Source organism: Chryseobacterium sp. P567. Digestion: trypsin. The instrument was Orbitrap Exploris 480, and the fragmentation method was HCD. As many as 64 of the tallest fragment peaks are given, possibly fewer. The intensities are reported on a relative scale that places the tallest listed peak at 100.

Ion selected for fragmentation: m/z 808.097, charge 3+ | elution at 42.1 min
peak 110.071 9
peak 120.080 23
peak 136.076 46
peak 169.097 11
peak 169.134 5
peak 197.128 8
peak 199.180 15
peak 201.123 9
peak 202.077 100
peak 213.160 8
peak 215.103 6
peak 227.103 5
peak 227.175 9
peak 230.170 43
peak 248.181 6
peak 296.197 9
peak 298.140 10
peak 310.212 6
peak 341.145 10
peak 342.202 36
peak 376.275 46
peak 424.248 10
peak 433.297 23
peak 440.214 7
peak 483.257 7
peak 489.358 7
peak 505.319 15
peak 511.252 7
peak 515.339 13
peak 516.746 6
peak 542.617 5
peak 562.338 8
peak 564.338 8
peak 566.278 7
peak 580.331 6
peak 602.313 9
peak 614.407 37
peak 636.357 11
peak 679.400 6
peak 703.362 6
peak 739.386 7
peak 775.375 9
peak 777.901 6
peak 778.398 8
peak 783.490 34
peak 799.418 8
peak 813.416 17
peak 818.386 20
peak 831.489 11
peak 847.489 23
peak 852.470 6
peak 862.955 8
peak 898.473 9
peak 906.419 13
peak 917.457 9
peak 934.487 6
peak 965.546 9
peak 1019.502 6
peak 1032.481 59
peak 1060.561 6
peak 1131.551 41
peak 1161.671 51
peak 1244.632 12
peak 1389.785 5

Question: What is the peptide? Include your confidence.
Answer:
- (tmt)-EGWTDVDVIVTMPAVM(ox)GK(tmt) | very strong, 99%

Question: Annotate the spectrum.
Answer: b7 1032.481; y1 376.275; intact tag 230.170; b8 1131.551; y6-CH4SO 783.490; y2 433.297; y6 847.489; b5 818.386; b9 1244.632; y6++ 424.248; b6 917.457; b3 602.313; b4 703.362; y3 580.331; y4 679.400

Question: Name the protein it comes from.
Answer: Large ribosomal subunit protein uL1 (rplA, A0A1Z3W5K2, Chryseobacterium indologenes), residues 106 to 123; number of other genes with the same peptide: 1.